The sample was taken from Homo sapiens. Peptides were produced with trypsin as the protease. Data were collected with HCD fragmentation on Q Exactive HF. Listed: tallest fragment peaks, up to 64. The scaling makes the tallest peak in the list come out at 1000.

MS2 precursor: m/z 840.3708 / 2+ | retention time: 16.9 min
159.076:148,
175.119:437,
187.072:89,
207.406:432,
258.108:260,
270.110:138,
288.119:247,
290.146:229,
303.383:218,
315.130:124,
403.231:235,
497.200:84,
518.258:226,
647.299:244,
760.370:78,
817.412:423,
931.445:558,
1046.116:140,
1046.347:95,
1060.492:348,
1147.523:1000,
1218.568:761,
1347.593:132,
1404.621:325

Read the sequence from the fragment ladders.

The precursor appears at m/z 840.3708 with charge 2+; its neutral mass is 1678.727 Da.

From the C-terminus, the y series, with water plus one proton (19.018) as its origin:
y1 175.119: +156.101 = R
y2 290.146: +115.027 = D
y3 403.231: +113.085 = L/I
y4 518.258: +115.027 = D
y5 647.299: +129.041 = E
y7 817.412: +170.113 = tentatively A + V, or G + L/I, order unknown
y8 931.445: +114.033 = N
y9 1060.492: +129.047 = E
y10 1147.523: +87.031 = S
y11 1218.568: +71.045 = A
y12 1347.593: +129.025 = E
y13 1404.621: +57.028 = G
Intact peptide (MH+) less the final y ion: 275.11 = tentatively F + Q, or K + M(+15.99), or M(+15.99) + Q, order unknown

Result: [275.11 Da]GEASEN[170.113 Da]EDLDR, incomplete where a mass is shown. Mass does not tell L from I, so L stands for either.

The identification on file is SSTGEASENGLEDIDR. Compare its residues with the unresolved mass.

SST accounts for the 275.11 gap (calc. 275.112).
GL accounts for the 170.113 gap (calc. 170.106).
Peptide mass: 1678.728 Da (calculated).

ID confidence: 99%
Annotation:
y1	175.119
y2	290.146
y3	403.231
y4	518.258
y5	647.299
y7	817.412
y8	931.445
y9	1060.492
y10	1147.523
y11	1218.568
y12	1347.593
y13	1404.621
b3-H2O	258.108
b4-H2O	315.130
int TG	159.076
int GE	187.072
int TGE-H2O	270.110
int TGE	288.119